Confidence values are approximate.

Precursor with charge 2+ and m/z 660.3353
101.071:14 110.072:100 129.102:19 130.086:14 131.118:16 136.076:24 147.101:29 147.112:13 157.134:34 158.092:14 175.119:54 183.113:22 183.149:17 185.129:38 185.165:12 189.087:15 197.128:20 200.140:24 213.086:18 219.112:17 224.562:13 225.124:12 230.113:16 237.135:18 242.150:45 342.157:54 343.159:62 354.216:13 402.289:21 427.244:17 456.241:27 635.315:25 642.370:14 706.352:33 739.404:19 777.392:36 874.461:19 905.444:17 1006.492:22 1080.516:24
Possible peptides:
1. LAETQAASMIER, probability 0.99
Error: +0.7 ppm | Bond coverage: 7 of 11 | From protein: Uncharacterized protein (CHLRE_10g432450v5, A0A2K3D9Y6) | Measured neutral mass: 1318.656 Da
Fragment ions:
mz,ion
175.119,y1
185.129,b2
777.392,y7
157.134,a2
706.352,y6
635.315,y5
1006.492,y9
905.444,y8
230.113,AAS internal
158.092,y1-NH3
101.071,immonium Q

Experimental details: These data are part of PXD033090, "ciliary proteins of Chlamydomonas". The origin of the sample is Chlamydomonas reinhardtii. Protease for the digest: trypsin. Peptides were fragmented with HCD and the spectra were recorded on Q Exactive HF.